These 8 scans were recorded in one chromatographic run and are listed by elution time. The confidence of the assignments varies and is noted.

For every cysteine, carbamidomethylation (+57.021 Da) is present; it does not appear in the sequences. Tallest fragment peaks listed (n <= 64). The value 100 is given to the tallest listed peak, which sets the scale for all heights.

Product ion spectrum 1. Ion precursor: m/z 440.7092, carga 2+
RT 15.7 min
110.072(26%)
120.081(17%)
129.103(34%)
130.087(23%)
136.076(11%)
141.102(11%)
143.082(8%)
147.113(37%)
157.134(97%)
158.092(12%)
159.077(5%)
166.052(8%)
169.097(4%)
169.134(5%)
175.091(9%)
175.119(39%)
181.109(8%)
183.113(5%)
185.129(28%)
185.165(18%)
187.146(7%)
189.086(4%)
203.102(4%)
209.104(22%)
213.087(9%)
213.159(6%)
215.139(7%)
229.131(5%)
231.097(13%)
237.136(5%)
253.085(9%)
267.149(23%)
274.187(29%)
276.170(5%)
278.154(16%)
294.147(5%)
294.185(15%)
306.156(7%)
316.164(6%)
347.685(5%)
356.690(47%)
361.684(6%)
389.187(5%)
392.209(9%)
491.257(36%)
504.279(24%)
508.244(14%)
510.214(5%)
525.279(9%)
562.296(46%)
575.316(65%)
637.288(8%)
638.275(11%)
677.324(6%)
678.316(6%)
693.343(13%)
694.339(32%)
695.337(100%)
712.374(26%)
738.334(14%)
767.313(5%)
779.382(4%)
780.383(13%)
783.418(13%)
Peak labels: y1+ 147.113, y1-H2O+ 129.103, y1-NH3+ 130.087, y2+ 278.154, y6+ 738.334, y4+ 508.244, b2+ 143.082, y5+ 637.288, y3-H2O+ 389.187
Suggested sequence: AATETEMK (90%)
Precursor error: +3.5 ppm | Bonds covered: 5 of 7 | Precursor neutral mass: 879.404 Da | Order not fixed by the main ion series: T5-E6

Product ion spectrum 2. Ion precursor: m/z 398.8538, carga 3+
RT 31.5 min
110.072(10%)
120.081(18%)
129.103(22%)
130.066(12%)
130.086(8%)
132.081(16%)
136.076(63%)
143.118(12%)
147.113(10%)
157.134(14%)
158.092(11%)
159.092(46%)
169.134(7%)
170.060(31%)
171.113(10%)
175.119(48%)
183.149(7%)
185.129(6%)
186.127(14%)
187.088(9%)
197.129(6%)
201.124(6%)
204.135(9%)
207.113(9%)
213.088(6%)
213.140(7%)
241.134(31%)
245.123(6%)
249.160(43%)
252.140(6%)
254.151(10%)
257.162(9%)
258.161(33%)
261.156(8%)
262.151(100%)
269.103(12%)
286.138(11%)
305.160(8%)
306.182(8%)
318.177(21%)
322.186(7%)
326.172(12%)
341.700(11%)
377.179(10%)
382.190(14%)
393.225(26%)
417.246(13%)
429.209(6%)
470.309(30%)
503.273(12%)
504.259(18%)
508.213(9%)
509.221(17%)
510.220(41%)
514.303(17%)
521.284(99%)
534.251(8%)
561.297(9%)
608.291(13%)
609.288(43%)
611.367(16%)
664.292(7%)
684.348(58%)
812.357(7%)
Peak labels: y1-H2O+ 129.103, y4+ 318.177, imm(F) 120.081, b3+ 382.190, y1+ 147.113, imm(H) 110.072, y2+ 204.135, y3+ 261.156, y6+ 534.251, y1-NH3+ 130.086, y8+ 812.357, y7-NH3+ 664.292, y5-H2O+ 429.209
Suggested sequence: LMHMFSEGGGK via the M+1 peak (90%)
Bonds covered: 6 of 10 | Precursor neutral mass: 1193.540 Da (M+1 peak) | Order not fixed by the main ion series: L1-H3, M4-F5, S6-E7

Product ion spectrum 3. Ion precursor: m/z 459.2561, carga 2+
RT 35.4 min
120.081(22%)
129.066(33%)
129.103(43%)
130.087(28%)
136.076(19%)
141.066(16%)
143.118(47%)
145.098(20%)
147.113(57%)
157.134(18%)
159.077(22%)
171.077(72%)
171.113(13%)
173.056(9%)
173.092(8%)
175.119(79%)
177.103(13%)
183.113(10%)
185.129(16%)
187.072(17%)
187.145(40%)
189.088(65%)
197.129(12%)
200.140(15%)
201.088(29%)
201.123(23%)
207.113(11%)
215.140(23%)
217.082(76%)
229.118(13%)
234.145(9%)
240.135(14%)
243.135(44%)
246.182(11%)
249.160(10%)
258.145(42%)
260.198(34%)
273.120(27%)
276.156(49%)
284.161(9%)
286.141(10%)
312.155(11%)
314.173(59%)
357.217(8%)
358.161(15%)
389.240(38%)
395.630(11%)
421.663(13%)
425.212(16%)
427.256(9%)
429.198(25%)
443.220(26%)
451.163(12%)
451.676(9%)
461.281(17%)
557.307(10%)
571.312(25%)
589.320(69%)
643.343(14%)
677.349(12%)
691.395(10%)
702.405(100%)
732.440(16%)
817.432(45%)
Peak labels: y1+ 147.113, y1-H2O+ 129.103, y1-NH3+ 130.087, b4+ 429.198, a2+ 159.077, b2+ 187.072, y2+ 246.182, y3-H2O+ 357.217
Suggested sequence: GEELIEVK via the M+1 peak (65%)
Precursor neutral mass: 916.498 Da (M+1 peak)

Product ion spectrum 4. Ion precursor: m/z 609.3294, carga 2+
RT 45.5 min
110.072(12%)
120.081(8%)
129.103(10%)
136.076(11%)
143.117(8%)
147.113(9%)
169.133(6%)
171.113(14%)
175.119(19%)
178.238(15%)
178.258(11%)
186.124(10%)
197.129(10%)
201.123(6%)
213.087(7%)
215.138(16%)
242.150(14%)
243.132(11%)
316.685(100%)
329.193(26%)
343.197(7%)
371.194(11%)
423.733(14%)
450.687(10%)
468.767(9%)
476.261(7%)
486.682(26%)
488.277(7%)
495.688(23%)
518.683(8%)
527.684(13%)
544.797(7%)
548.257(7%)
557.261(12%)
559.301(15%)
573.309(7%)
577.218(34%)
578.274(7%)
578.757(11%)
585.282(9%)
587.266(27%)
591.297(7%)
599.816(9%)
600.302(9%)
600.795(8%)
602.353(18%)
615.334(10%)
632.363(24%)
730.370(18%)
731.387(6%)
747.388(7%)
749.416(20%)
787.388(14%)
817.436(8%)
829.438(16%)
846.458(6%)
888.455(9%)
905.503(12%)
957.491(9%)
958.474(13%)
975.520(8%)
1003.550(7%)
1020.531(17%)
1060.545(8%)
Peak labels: y5++ 316.685, y3+ 329.193, y5+ 632.363, y1+ 175.119, y6-NH3+ 730.370, int. LE-CO 215.138, y7-NH3+ 829.438, b3+ 242.150, y7++ 423.733, int. GL 171.113, y8-NH3+ 958.474, b4+ 371.194, int. LE 243.132, y5-NH3+ 615.334, b6+ 585.282, b8+ 888.455, y8-H2O+ 957.491, precursor-H2O++ 599.816, int. GL-CO 143.117, imm(F) 120.081, a4+ 343.197, y10++ 573.309, y9++ 544.797, y6+ 747.388, y7+ 846.458
Suggested sequence: AGLEVDFRPGR via the M+1 peak (99%)
Bonds covered: 8 of 10 | Precursor neutral mass: 1216.644 Da (M+1 peak) | Order not fixed by the main ion series: F7-R8, P9-G10

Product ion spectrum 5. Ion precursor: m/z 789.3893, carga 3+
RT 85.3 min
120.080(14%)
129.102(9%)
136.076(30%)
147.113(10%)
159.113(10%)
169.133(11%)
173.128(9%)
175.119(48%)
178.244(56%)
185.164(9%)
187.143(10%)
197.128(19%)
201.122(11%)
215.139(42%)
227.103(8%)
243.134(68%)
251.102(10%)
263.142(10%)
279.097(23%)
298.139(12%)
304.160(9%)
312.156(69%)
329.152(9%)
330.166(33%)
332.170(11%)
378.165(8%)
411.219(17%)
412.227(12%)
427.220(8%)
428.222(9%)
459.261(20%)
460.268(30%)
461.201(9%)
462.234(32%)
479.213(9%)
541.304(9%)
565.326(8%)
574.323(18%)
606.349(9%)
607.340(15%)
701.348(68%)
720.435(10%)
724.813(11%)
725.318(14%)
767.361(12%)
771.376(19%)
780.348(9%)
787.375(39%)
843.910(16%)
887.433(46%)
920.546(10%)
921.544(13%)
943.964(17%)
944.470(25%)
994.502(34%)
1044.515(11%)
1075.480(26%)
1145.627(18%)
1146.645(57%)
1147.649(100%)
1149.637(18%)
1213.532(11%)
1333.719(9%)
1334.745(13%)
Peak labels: y13++ 701.348, y1+ 175.119, y17++ 887.433, y15++ 787.375, y19++ 994.502, y4+ 462.234, imm(Y) 136.076, y10+ 1075.480, y18++ iso1 944.470, b2+ 279.097, y18++ 943.964, y16++ 843.910, a2+ 251.102, y8++ 461.201, b4+ 479.213, b3+ 378.165
Suggested sequence: YDVTLSLGDGLRPGCLADATDR via the M+1 peak (99%)
Bonds covered: 11 of 21 | Precursor neutral mass: 2365.146 Da (M+1 peak) | Order not fixed by the main ion series: Y1-D2, G8-D9, G10-R12, P13-G14, C15-D18, A19-D21

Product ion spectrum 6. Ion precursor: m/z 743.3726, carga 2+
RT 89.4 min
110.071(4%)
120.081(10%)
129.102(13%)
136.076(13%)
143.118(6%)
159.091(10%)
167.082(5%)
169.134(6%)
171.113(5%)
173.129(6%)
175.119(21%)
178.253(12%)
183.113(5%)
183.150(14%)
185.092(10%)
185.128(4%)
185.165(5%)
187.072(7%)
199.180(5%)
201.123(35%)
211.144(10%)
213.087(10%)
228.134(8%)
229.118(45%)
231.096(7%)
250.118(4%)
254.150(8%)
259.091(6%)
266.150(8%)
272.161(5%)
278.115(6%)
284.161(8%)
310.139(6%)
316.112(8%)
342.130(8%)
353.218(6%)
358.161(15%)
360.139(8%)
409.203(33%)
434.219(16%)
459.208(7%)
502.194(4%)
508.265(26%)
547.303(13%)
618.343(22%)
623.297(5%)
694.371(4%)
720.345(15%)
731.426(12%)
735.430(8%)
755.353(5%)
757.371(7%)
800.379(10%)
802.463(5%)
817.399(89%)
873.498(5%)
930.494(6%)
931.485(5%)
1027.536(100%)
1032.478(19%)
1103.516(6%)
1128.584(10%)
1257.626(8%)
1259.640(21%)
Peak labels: y8+ 1027.536, y6+ 817.399, b2+ 229.118, a2+ 201.123, y6++ 409.203, y3+ 508.265, y1+ 175.119, y5+ 720.345, b3+ 358.161, int. PL-CO 183.150, int. PD-CO 185.092, imm(W) 159.091, imm(F) 120.081, int. PL 211.144, y6-NH3+ 800.379, y9+ 1128.584, int. PD 213.087, y10+ 1257.626, int. EET 360.139, int. EET-H2O 342.130, b4+ 459.208, int. ET 231.096, int. PPD 310.139, int. EE 259.091, y4+ 623.297
Suggested sequence: VEETPLPPDWFR (99%)
Precursor error: +0.4 ppm | Bonds covered: 8 of 11 | Precursor neutral mass: 1484.731 Da | Order not fixed by the main ion series: V1-E2, P5-L6, W10-F11

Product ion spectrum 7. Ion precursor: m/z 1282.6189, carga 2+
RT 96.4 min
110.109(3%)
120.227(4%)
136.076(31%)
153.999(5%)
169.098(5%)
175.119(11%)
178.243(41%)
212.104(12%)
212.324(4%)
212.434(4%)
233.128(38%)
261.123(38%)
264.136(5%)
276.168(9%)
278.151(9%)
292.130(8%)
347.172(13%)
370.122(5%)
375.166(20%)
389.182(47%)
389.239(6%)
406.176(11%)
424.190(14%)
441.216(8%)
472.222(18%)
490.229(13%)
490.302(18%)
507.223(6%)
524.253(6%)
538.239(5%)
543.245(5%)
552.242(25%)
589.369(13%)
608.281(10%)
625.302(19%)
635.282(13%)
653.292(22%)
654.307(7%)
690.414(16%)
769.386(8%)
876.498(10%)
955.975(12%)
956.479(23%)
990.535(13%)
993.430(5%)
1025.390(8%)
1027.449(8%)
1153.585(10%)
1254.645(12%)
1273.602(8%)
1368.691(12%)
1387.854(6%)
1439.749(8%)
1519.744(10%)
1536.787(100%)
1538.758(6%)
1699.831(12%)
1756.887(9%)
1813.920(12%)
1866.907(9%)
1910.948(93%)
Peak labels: y13+ 1536.787, y17+ 1910.948, int. PYQ 389.182, a2+ 233.128, b2+ 261.123, imm(Y) 136.076, b4+ 552.242, y17++ iso1 956.479, b5+ 653.292, int. PGGY 375.166, a5+ 625.302, int. PGGYP 472.222, y4+ 490.302, y6+ 690.414, b3+ 424.190, y5+ 589.369, int. PYQT 490.229, b5-H2O+ 635.282, y8+ 990.535, y11+ 1368.691, y14+ 1699.831, int. PGG 212.104, y10+ 1254.645, y16+ 1813.920, y17++ 955.975, b3-H2O+ 406.176, y1+ 175.119, y7+ 876.498, y9+ 1153.585, y13-NH3+ 1519.744, y15+ 1756.887, y2+ 276.168, int. YQ 292.130, precursor-NH3++ 1273.602, b9+ 1027.449, y12+ 1439.749, a4+ 524.253, int. PA 169.098, int. YQ-CO 264.136
Suggested sequence: YPYQTPGGYPANTYNWTVTLTR via the M+1 peak (99%)
Bonds covered: 19 of 21 | Precursor neutral mass: 2563.223 Da (M+1 peak) | Order not fixed by the main ion series: Y1-P2, T19-L20

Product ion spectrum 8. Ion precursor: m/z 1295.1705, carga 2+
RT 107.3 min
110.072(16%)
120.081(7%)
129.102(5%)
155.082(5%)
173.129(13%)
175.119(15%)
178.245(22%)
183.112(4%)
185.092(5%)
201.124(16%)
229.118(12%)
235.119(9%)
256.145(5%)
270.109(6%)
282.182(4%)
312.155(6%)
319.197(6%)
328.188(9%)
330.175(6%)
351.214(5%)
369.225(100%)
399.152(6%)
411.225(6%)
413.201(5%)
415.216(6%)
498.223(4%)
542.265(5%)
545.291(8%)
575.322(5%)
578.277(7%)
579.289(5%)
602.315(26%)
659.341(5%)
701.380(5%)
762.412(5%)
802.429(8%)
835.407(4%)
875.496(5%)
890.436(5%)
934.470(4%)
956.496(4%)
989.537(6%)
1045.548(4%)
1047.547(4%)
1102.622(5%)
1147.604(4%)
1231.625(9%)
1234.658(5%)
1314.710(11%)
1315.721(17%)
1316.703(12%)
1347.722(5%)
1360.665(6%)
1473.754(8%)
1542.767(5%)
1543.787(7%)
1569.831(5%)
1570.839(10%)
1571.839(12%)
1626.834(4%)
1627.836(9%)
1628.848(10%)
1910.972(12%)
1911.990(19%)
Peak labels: y3+ 369.225, y12+ iso1 1315.721, a2+ 201.124, y1+ 175.119, b2+ 229.118, y15+ iso2 1571.839, y12+ 1314.710, y15+ iso1 1570.839, y16+ iso2 1628.848, y16+ iso1 1627.836, b3+ 328.188, imm(F) 120.081, int. GDP 270.109, b6-H2O+ 659.341, y15+ 1569.831, y3-H2O+ 351.214, y8+ 890.436, y20-H2O++ 1047.547, int. APL 282.182, y16+ 1626.834
Suggested sequence: EVVFTTPWGPSAPLTLFTTGDPPR via the M+3 peak (90%)
Bonds covered: 8 of 23 | Precursor neutral mass: 2588.326 Da (M+3 peak) | Order not fixed by the main ion series: E1-V2, F4-W8, P10-A12, P13-L16, F17-D21

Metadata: The sample originates from Moorella thermoacetica ATCC 39073. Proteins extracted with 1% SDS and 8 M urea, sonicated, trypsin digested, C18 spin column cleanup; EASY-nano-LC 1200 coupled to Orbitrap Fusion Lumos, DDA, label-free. Sample details: strain: ATCC 39073. Digestion was done with trypsin. Mass spectrometer: Orbitrap Fusion Lumos. Fragmentation method: HCD.